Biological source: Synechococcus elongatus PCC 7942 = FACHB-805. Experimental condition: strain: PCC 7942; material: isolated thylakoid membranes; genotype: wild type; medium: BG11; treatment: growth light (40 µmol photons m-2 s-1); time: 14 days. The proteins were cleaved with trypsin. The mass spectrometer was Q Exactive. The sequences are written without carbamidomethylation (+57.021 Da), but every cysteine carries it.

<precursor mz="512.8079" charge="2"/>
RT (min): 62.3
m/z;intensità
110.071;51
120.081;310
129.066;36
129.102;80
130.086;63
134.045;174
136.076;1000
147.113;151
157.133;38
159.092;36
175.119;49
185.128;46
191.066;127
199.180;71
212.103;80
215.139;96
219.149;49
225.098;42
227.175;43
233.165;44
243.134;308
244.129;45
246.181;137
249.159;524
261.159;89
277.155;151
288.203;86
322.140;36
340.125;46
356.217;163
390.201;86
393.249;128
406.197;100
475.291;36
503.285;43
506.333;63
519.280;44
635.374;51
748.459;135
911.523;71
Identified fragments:
| m/z | ion |
|---|---|
| 147.113 | y(1)+ |
| 246.181 | y(2)+ |
| 393.249 | y(3)+ |
| 506.333 | y(4)+ |
| 635.374 | y(5)+ |
| 748.459 | y(6)+ |
| 911.523 | y(7)+ |
| 277.155 | b(2)+ |
| 519.280 | b(4)+ |
| 129.102 | y(1)-H2O+ |
| 130.086 | y(1)-NH3+ |
| 249.159 | a(2)+ |
| 215.139 | int(LE-CO) |
| 233.165 | int(LF-CO) |
| 243.134 | int(LE) |
| 261.159 | int(LF) |
| 356.217 | int(LEL) |
| 390.201 | int(ELF) |
| 406.197 | int(YLE) |
| 503.285 | int(LELF) |
| 120.081 | imm(F) |
| 136.076 | imm(Y) |
Possible identities:
- IYLELFVK (0.99)
Modified residues: none | Share of listed intensity explained: 78% | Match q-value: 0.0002 | Protein: GTPase Era (era, Q31RX7) | Position in protein: 282-289 | Species: Synechococcus elongatus | Precursor neutral mass: 1023.601 Da | Order not fixed by the main ion series: none